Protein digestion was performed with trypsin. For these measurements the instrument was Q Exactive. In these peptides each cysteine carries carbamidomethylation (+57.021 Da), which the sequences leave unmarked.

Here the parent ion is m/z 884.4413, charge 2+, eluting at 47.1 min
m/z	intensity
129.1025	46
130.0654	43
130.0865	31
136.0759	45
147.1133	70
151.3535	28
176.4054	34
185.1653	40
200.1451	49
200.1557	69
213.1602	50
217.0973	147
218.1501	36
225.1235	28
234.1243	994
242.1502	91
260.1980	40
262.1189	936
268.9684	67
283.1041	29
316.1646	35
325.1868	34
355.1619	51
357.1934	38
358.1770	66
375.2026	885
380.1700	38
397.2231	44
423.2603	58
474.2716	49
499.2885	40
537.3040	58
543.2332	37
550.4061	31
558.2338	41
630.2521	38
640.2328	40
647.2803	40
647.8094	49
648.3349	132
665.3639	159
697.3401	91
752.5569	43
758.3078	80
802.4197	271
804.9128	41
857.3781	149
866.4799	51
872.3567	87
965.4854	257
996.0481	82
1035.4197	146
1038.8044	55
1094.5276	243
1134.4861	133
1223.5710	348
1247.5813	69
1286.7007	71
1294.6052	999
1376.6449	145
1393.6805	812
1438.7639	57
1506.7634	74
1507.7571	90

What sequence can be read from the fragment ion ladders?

A neutral mass of 1766.868 Da follows from the precursor at m/z 884.4413 with charge 2+.

y ladder as read from the C-terminus, with water plus a proton (19.018) as the base:
y1 147.1133: +128.0955 = K
y2 260.1980: +113.0847 = L/I
y3 423.2603: +163.0623 = Y
y4 537.3040: +114.0437 = N
y5 665.3639: +128.0599 = Q
y6 802.4197: +137.0558 = H
y7 965.4854: +163.0657 = Y
y8 1094.5276: +129.0422 = E
y9 1223.5710: +129.0434 = E
y10 1294.6052: +71.0342 = A
y11 1393.6805: +99.0753 = V
y12 1506.7634: +113.0829 = L/I
End of the y ladder to MH+: 261.11 = a mass that would fit F + N

Starting from a proton (1.007), the b series reads from the N-terminus:
b2 262.1189: +261.1116 = a mass that would fit F + N
b3 375.2026: +113.0837 = L/I
b4 474.2716: +99.0690 = V

From these steps alone: [gap 261.1116]LVAEEYHQNYLK. Any L could be I.

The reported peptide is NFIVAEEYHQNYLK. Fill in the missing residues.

The gap of 261.1116 is NF, calculated 261.111.
Calculated mass 1766.863 Da; observed 1766.868 Da.

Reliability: secure
Ion assignments: 129.10 y1-H2O | 130.09 y1-NH3 | 136.08 imm Y | 147.11 y1 | 185.17 int. IV-CO | 213.16 int. IV | 234.12 a2 | 260.20 y2 | 262.12 b2 | 357.19 b3-H2O | 358.18 b3-NH3 | 375.20 b3 | 380.17 int. HQN | 423.26 y3 | 474.27 b4 | 537.30 y4 | 543.23 int. YHQN | 558.23 int. EYHQ | 647.81 y10++ | 648.33 y5-NH3 | 665.36 y5 | 697.34 y11++ | 802.42 y6 | 965.49 y7 | 1094.53 y8 | 1223.57 y9 | 1294.61 y10 | 1376.64 y11-NH3 | 1393.68 y11 | 1506.76 y12 | 1507.76 y12 isotope